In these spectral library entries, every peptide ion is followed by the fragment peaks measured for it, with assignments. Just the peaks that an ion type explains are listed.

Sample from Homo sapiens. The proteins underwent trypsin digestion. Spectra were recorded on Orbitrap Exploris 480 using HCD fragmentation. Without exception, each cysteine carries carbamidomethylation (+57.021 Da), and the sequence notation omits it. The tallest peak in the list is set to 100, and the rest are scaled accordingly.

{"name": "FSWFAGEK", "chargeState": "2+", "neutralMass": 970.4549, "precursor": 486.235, "mz_values": [120.0810, 129.1025, 130.0865, 147.1130, 159.0919, 207.1131, 235.1074, 333.1773, 360.6712, 404.2131, 551.2817, 737.3619, 824.3929], "intensity_values": [100, 14, 9, 18, 24, 21, 5, 9, 4, 15, 18, 20, 26], "ion": ["imm F", "y1-H2O", "y1-NH3", "y1", "imm W", "a2", "b2", "y3", "y6-NH3²⁺", "y4", "y5", "y6", "y7"]}
Match confidence: 99%

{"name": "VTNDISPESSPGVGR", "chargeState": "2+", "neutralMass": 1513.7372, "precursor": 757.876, "mz_values": [173.1290, 175.1193, 183.1132, 201.1240, 216.0985, 230.0777, 232.1414, 297.1559, 315.1660, 331.1256, 343.1620, 412.1840, 413.1679, 430.1941, 443.2255, 444.2091, 468.2574, 485.2841, 515.2827, 525.2653, 543.2778, 572.3167, 612.3033, 630.3094, 659.3480, 788.3892, 885.4441, 954.4659, 972.4761, 1085.5607, 1200.5896, 1314.6296], "intensity_values": [8, 6, 3, 16, 2, 8, 6, 10, 7, 16, 7, 5, 2, 29, 2, 5, 2, 12, 7, 2, 4, 6, 2, 3, 10, 4, 95, 3, 100, 17, 11, 10], "ion": ["a2", "y1", "b2-H2O", "b2", "int TN", "int ND", "y2", "b3-H2O", "b3", "int TND", "int NDI", "b4-H2O", "b4-NH3", "b4", "y9²⁺", "int TNDI", "y5-NH3", "y5", "a5", "b5-H2O", "b5", "y6", "b6-H2O", "b6", "y7", "y8", "y9", "y10-H2O", "y10", "y11", "y12", "y13"]}
Match confidence: 99%